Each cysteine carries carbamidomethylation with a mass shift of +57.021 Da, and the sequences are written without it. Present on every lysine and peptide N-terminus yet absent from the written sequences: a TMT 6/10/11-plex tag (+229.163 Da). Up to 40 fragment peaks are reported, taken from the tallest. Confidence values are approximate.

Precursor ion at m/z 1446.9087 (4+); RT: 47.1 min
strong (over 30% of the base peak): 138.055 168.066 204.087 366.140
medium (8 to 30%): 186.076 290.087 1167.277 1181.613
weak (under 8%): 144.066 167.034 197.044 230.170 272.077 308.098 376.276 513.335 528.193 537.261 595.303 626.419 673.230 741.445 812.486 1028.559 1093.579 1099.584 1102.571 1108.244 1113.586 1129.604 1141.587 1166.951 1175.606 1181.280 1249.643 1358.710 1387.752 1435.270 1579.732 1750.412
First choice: unidentified

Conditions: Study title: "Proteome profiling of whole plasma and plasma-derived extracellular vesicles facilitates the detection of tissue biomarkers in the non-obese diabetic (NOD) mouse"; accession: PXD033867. Source species: Mus musculus. The protease used was trypsin. For these measurements the instrument was Q Exactive HF and fragmentation was done by HCD.